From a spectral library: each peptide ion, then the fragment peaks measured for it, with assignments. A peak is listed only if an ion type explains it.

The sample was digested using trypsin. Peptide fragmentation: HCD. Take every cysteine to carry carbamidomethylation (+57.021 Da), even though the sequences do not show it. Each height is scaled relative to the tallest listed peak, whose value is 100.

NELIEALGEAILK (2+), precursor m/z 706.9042
147.1125 / 12% "y1", 199.1809 / 11% "int(LI-CO)", 201.0870 / 6% "int(EA)",
215.1388 / 7% "int(EL-CO)", 216.0977 / 34% "a2", 226.0819 / 19% "b2-H2O",
227.1752 / 6% "int(LI)", 243.1342 / 6% "int(EL)", 244.0926 / 100% "b2",
258.1080 / 12% "int(GEA)", 260.1968 / 15% "y2", 314.1717 / 7% "int(IEA)",
329.1819 / 8% "a3", 339.1658 / 7% "b3-H2O", 340.1483 / 10% "b3-NH3",
357.1767 / 89% "b3", 371.1925 / 20% "int(EALG)", 373.2809 / 12% "y3",
444.3177 / 16% "y4", 470.2634 / 8% "b4", 573.3594 / 7% "y5",
630.3802 / 36% "y6", 743.4650 / 23% "y7", 814.5023 / 34% "y8",
925.5297 / 9% "y9-H2O", 943.5465 / 67% "y9", 1056.6268 / 45% "y10",
1169.7123 / 16% "y11", 1170.7139 / 18% "y11 isotope"
Match probability: 0.99

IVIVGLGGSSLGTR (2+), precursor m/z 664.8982
175.1188 / 10% "y1", 185.1651 / 41% "a2", 201.1230 / 11% "int(SL)",
213.1594 / 82% "b2", 228.1340 / 4% "int(GLG)", 270.1807 / 13% "int(IVG)",
326.2436 / 23% "b3", 369.2509 / 4% "int(VIVG)", 383.2644 / 6% "int(IVGL)",
482.3325 / 5% "b5", 620.3408 / 5% "y6", 677.3560 / 21% "y7",
734.3774 / 76% "y8", 847.4577 / 25% "y9", 904.4886 / 100% "y10",
1003.5510 / 56% "y11", 1116.6334 / 27% "y12"
Match probability: 0.99

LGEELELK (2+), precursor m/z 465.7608
143.1181 / 8% "a2", 147.1128 / 13% "y1", 159.0760 / 5% "int(GE-CO)",
171.1129 / 16% "b2", 187.0717 / 13% "int(GE)", 215.1387 / 6% "int(EL-CO)",
225.1230 / 4% "int(EL-H2O)", 241.0823 / 4% "int(EE-H2O)", 243.1339 / 10% "int(EL)",
259.0907 / 7% "int(EE)", 260.1968 / 26% "y2", 298.1040 / 2% "int(GEE-H2O)",
300.1554 / 5% "b3", 316.1144 / 16% "int(GEE)", 354.1659 / 9% "int(EEL-H2O)",
371.2276 / 12% "y3-H2O", 372.1775 / 8% "int(EEL)", 389.2395 / 12% "y3",
411.1886 / 4% "b4-H2O", 429.1971 / 11% "b4", 501.2214 / 2% "int(EELE)",
502.3241 / 14% "y4", 613.3574 / 4% "y5-H2O", 631.3649 / 15% "y5",
671.3253 / 4% "b6", 742.4009 / 5% "y6-H2O", 760.4112 / 21% "y6",
799.4172 / 5% "y7-H2O", 817.4291 / 100% "y7"
Match probability: 0.99

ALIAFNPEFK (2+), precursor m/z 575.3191
147.1127 / 6% "y1", 157.1337 / 97% "a2", 185.1287 / 82% "b2",
199.1077 / 6% "int(PE-CO)", 199.1804 / 10% "int(LI-CO)", 212.1028 / 4% "int(NP)",
219.1130 / 6% "int(AF)", 227.1028 / 24% "int(PE)", 227.1756 / 3% "int(LI)",
262.1182 / 9% "int(FN)", 276.1703 / 4% "y2-H2O", 294.1812 / 33% "y2",
298.2125 / 23% "b3", 333.1568 / 10% "int(AFN)", 341.1462 / 10% "int(NPE)",
369.2517 / 3% "b4", 374.1709 / 18% "int(PEF)", 405.2154 / 3% "y3-H2O",
446.2425 / 4% "int(IAFN)", 488.2173 / 8% "int(FNPE)", 502.2708 / 3% "y4-H2O",
520.2770 / 100% "y4", 617.2974 / 7% "y5-NH3", 634.3199 / 22% "y5",
781.3865 / 56% "y6", 852.4238 / 95% "y7", 965.5068 / 40% "y8"
Match probability: 0.99